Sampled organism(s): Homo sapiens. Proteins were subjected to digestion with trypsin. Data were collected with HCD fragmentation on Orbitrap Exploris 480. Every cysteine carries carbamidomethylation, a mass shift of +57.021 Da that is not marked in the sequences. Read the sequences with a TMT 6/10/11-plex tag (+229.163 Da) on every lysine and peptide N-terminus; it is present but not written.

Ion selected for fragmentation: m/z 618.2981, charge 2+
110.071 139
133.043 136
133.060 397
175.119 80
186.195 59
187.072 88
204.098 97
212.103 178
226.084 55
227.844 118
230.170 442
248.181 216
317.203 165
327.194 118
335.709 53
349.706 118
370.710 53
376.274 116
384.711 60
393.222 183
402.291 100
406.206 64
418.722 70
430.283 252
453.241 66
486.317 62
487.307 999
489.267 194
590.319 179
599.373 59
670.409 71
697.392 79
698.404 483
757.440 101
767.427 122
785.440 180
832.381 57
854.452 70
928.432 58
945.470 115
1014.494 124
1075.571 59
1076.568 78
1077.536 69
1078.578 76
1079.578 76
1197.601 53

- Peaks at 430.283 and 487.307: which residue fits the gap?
  Taking the difference yields 57.024, in agreement with glycine (G), residue mass 57.021.

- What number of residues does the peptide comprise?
  The peptide is 10 residues long.

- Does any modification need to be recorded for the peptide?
  No, none.

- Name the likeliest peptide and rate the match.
  SLGPNSCSAN (prob. 0.99)

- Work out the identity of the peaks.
  133.043 is immonium C(cam), 133.060 is y(1)+, 187.072 is y(2)-NH3+, 204.098 is y(2)+, 212.103 is internal PN, 230.170 is intact tag, 317.203 is b(1)+, 402.291 is a(2)+, 430.283 is b(2)+, 487.307 is b(3)+, 670.409 is a(5)+, 698.404 is b(5)+, 757.440 is a(6)+, 767.427 is b(6)-H2O+, 785.440 is b(6)+, 928.432 is b(7)-NH3+, 945.470 is b(7)+, 1014.494 is b(8)-H2O+

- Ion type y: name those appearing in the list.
  y1 and y2.

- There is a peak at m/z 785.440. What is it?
  You are looking at b(6)+ at m/z 785.440, which corresponds to the first 6 residues (SLGPNS), charge 1+.

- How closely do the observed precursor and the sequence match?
  Compared with the calculated m/z (618.2980), the error amounts to +0.1 ppm.

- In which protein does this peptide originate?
  Hemopexin (HPX, P02790), residues 412 to 421.